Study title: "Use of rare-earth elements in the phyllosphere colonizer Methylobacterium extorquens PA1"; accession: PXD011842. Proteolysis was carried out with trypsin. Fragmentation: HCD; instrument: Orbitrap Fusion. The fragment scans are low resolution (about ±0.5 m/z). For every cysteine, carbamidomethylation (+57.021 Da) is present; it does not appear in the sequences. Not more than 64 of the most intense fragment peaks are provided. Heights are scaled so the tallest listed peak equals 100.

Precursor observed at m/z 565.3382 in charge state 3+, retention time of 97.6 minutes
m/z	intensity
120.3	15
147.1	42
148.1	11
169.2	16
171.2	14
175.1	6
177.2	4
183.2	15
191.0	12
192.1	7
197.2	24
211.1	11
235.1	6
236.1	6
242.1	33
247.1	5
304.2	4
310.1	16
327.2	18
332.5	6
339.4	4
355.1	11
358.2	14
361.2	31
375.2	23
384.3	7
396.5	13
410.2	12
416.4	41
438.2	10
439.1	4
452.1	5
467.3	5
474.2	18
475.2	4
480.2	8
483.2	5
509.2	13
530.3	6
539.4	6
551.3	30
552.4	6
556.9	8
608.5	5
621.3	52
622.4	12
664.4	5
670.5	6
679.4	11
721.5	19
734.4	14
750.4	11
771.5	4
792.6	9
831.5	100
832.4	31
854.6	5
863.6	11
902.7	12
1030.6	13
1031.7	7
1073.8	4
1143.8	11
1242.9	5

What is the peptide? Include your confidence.
1) IGAIPVLGAAPLFVAER	confident

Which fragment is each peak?
171.2: b2
175.1: y1
242.1: b3
304.2: y2
355.1: b4
358.2: y3-NH3
361.2: b8²⁺
375.2: y3
416.4: y7²⁺
474.2: y4
475.2: y4 13C
551.3: b6
552.4: b6 13C
621.3: y5
622.4: y5 13C
664.4: b7
670.5: y13²⁺
721.5: b8
734.4: y6
792.6: b9
831.5: y7
832.4: y7 13C
863.6: b10
902.7: y8
1030.6: y10
1031.7: y10 13C
1073.8: b12
1143.8: y11

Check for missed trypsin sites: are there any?
No missed cleavages.

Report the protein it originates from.
Putative extracellular solute-binding protein, putative sulfonate-binding protein (TK0001_2377, A0A2N9ANT0), residues 49 to 65 (shared; other genes: 2).